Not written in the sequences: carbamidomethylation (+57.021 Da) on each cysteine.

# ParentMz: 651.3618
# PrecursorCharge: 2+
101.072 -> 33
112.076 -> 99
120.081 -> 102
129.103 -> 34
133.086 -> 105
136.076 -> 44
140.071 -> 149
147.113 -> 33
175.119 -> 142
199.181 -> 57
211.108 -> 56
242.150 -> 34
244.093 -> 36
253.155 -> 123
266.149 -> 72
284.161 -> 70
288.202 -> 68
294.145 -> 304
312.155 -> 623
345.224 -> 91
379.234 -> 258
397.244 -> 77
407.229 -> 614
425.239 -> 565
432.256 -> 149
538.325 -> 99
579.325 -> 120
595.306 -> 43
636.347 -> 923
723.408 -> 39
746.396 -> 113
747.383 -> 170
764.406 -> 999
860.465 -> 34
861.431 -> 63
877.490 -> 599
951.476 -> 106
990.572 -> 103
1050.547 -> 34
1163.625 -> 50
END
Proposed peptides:
  IN[Ammonia-loss]TLLQGFSGIR (prob. 75%)
  something else (prob. 25%)
Fragment ions: 175.12: y1; 288.20: y2; 345.22: y3; 432.26: y4; 579.33: y5; 636.35: y6; 764.41: y7; 877.49: y8; 990.57: y9; 211.11: b2; 312.16: b3; 425.24: b4; 538.33: b5; 723.41: b7; 746.40: y7-H2O; 747.38: y7-NH3; 860.47: y8-NH3; 294.15: b3-H2O; 407.23: b4-H2O; 284.16: a3; 397.24: a4; 242.15: int LQ; 101.07: imm. Q; 120.08: imm. F

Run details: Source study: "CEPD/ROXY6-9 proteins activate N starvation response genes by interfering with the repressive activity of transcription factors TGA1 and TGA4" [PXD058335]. organism=Arabidopsis thaliana. Recorded for this sample: strain: Col-0; material: root; treatment: biotin 150 µM, 1 h; extract: streptavidin pull-down of biotinylated proteins. Digestion was done with trypsin. Spectra were acquired on Q Exactive HF. Fragment m/z values are singly charged equivalents where a charge could be assigned, and as recorded otherwise.